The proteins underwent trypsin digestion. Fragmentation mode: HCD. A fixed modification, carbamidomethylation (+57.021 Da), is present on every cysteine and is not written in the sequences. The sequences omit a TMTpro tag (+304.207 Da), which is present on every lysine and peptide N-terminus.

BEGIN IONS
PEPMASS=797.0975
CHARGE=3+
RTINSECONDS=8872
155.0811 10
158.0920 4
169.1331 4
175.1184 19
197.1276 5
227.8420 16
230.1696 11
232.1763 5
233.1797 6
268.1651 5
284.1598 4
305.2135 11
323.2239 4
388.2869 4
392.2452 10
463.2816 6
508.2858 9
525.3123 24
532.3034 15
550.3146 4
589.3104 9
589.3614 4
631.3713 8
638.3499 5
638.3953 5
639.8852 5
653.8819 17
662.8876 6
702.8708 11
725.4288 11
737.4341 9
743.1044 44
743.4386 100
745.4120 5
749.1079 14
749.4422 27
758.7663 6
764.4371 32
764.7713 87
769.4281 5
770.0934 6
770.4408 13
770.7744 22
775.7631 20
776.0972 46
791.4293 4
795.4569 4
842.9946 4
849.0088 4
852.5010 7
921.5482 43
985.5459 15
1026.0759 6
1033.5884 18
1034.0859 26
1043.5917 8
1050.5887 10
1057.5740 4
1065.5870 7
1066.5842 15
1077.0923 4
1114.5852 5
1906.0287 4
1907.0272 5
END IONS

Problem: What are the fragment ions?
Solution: 175.1184 = y1 +R, 589.3104 = y5, 985.5459 = y9, 1114.5852 = y10 +E, 392.2452 = b1 +S, 463.2816 = b2 +A, 638.3499 = b6²⁺, 702.8708 = b7²⁺ +E, 158.0920 = y1-NH3, 525.3123 = y5-CH4SO, 638.3953 = y6-CH4SO, 725.4288 = y7-CH4SO, 921.5482 = y9-CH4SO, 1050.5887 = y10-CH4SO, 532.3034 = b3-H3PO4, 631.3713 = b4-H3PO4, 745.4120 = b5-H3PO4, 589.3614 = b6-H3PO4²⁺, 653.8819 = b7-H3PO4²⁺, 795.4569 = b10-H3PO4²⁺, 764.4371 = p-H3PO4³⁺, 775.7631 = p-CH4SO³⁺, 268.1651 = int(LPG), 284.1598 = int(PVS), 305.2135 = intact tag, 776.0972 = p-CH4SO³⁺ M+1

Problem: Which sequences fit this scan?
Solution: {"SAS(+79.97)VNKEPVSLPGIM(+15.99)R": "secure"}

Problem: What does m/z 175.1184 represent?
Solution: m/z 175.1184 = y1; the last residue (R), charge 1+.

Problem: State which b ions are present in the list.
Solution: b1, b2, b6 and b7.